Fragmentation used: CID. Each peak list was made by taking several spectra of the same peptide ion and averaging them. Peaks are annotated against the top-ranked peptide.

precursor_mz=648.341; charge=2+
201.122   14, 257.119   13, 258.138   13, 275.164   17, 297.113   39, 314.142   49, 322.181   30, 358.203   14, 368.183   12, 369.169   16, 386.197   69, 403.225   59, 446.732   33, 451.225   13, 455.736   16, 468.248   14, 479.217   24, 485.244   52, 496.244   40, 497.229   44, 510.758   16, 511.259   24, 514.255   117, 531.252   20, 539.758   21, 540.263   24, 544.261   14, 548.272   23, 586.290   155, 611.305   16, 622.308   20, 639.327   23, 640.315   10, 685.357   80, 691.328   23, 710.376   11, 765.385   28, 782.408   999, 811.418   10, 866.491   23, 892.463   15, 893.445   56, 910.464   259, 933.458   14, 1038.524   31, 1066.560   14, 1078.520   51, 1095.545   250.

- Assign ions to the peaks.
    201.122 b2
  257.119 internal QQ
  258.138 b3
  314.142 internal GQQ
  322.181 y2
  358.203 a4
  368.183 b4-H2O
  369.169 b4-NH3
  386.197 b4
  446.732 y7-H2O^2+
  455.736 y7^2+
  485.244 y3
  496.244 b5-H2O
  497.229 b5-NH3
  510.758 y8-H2O^2+
  514.255 b5
  539.758 y9-NH3^2+
  540.263 y9-NH3^2+ 13C
  548.272 y9^2+
  586.290 y4
  611.305 b6
  639.327 precursor-H2O^2+
  685.357 y5
  710.376 b7
  765.385 y6-NH3
  782.408 y6
  811.418 b8
  892.463 y7-H2O
  893.445 y7-NH3
  910.464 y7
  1038.524 y8
  1078.520 y9-NH3
  1095.545 y9

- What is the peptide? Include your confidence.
  SIGQQPVTYFR, 99%

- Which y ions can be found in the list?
  y2, y3, y4, y5, y6, y7, y8 and y9.

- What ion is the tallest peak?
  The signal at m/z 782.408 corresponds to y6, namely the last 6 residues (PVTYFR), charge 1+.

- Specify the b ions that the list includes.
  b2, b3, b4, b5, b6, b7 and b8.

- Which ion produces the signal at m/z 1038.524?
  The signal at m/z 1038.524 is annotated y8: the last 8 residues (QQPVTYFR), charge 1+.